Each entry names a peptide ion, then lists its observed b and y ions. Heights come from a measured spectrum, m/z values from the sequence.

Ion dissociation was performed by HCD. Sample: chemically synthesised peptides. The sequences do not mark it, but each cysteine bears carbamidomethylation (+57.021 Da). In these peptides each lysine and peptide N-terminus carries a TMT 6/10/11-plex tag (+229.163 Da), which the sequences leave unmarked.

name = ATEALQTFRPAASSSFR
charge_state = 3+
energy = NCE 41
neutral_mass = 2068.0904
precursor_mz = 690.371
|m/z|rel. int.|label|
|---|---|---|
|602.335|100|b4|
|822.410|88|y8|
|175.119|69|y1|
|531.298|56|b3|
|715.419|45|b5|
|301.207|26|b1|
|843.477|18|b6|
|654.321|15|y6|
|725.358|13|y7|
|402.255|12|b2|
|947.997|10|b16^2|
|322.187|9|y2|
|624.351|9|b9^2|
|583.283|8|y5|
|769.907|8|y14^2|
|830.946|6|b14^2|
|743.914|5|b12^2|
|409.219|4|y3|
|496.251|4|y4|
|563.294|4|y10^2|
|874.462|4|b15^2|
|411.709|3|y8^2|
|489.759|3|y9^2|
|613.817|3|y11^2|
|677.847|3|y12^2|
|834.429|3|y15^2|
|884.952|3|y16^2|
|734.389|2|y13^2|
END

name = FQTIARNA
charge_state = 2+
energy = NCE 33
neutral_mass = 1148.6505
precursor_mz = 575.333
|m/z|rel. int.|label|
|---|---|---|
|473.787|100|b6^2|
|606.345|64|b3|
|719.429|60|b4|
|773.426|45|y7|
|377.239|42|b1|
|530.809|42|b7^2|
|790.466|42|b5|
|505.297|36|b2|
|645.368|30|y6|
|204.098|21|y2|
|544.320|18|y5|
|431.236|9|y4|
END

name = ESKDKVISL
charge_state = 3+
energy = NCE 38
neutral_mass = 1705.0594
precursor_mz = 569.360
|m/z|rel. int.|label|
|---|---|---|
|459.768|100|b4^2|
|359.213|23|b1|
|674.434|22|y8^2|
|788.544|22|y5|
|219.134|14|y2|
|687.932|9|b6^2|
|402.255|6|b3^2|
|132.102|5|y1|
|744.474|5|b7^2|
|446.245|4|b2|
|630.918|4|y7^2|
|638.397|4|b5^2|
|918.530|4|b4|
|332.218|2|y3|
|903.571|2|y6|
|787.990|1|b8^2|
END

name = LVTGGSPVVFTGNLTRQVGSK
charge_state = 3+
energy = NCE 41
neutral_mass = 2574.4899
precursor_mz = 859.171
|m/z|rel. int.|label|
|---|---|---|
|343.254|100|b1|
|442.323|45|b2|
|744.445|42|b6|
|520.329|32|y3|
|940.567|21|b8|
|376.276|20|y1|
|657.413|18|b5|
|543.370|16|b3|
|619.398|16|y4|
|916.533|15|y15^2|
|747.456|12|y5|
|1039.635|12|b9|
|1067.594|11|y19^2|
|463.308|10|y2|
|600.392|10|b4|
|1536.870|8|y12|
|1017.071|6|y18^2|
|1117.129|6|y20^2|
|1389.801|6|y11|
|818.473|5|y13^2|
|988.560|5|y17^2|
|1288.753|5|y10|
|695.404|4|y11^2|
|768.938|4|y12^2|
|960.049|4|y16^2|
|559.348|3|y8^2|
|903.557|3|y6|
|1004.605|3|y7|
|1635.938|3|y13|
|452.282|2|y6^2|
|502.806|2|y7^2|
|644.880|2|y10^2|
|1231.732|2|y9|
|1832.059|2|y15|
|616.370|1|y9^2|
END

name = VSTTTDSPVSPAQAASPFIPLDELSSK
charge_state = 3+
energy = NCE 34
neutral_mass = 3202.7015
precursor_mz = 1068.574
|m/z|rel. int.|label|
|---|---|---|
|1117.630|100|y8|
|1204.626|35|b10|
|921.473|32|b7|
|834.441|29|b6|
|1474.835|28|y11|
|550.340|15|y3|
|792.466|11|y5|
|376.276|10|y1|
|907.493|9|y6|
|463.308|8|y2|
|559.319|8|y8^2|
|1561.867|8|y12|
|663.424|7|y4|
|1230.714|6|y9|
|1372.716|6|b12|
|618.366|5|b4|
|719.414|5|b5|
|329.239|4|b1|
|1018.525|4|b8|
|1020.577|4|y7|
|1632.905|4|y13|
|517.318|3|b3|
|1377.783|3|y10|
|1500.774|3|b13|
|1571.811|3|b14|
|1642.849|3|b15|
|1729.881|3|b16|
|416.271|2|b2|
|1703.942|2|y14|
END